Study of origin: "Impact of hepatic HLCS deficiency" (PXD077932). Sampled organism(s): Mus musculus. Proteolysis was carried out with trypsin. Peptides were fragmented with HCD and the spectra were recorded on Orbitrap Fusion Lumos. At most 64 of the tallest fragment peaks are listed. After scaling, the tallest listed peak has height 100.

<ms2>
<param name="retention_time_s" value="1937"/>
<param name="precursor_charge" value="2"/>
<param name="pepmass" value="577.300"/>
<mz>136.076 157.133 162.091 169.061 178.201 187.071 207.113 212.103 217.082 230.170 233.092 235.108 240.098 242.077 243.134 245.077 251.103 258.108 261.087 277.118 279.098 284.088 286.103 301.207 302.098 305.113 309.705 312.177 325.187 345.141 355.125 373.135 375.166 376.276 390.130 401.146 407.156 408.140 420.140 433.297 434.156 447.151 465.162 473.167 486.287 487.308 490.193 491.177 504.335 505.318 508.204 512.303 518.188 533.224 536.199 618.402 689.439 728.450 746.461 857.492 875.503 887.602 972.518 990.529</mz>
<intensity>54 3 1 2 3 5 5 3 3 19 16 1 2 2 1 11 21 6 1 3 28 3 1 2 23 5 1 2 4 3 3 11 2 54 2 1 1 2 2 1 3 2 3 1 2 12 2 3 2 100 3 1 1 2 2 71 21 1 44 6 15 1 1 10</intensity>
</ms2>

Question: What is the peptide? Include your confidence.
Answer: YDEGAIEK[+229.1629]
ID confidence: high
Close rivals: n/a

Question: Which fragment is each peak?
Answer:
136.076,imm(Y)
169.061,internal EG-H2O
187.071,internal EG
217.082,internal DE-CO
230.170,whole tag
240.098,internal EGA-H2O
243.134,internal IE
245.077,internal DE
251.103,a2
258.108,internal EGA
261.087,b2-H2O
279.098,b2
284.088,internal DEG-H2O
302.098,internal DEG
373.135,internal DEGA
376.276,y1
390.130,b3-H2O
408.140,b3
447.151,b4-H2O
465.162,b4
487.308,y2-H2O
505.318,y2
508.204,a5
518.188,b5-H2O
536.199,b5
618.402,y3
689.439,y4
728.450,y5-H2O
746.461,y5
857.492,y6-H2O
875.503,y6
972.518,y7-H2O
990.529,y7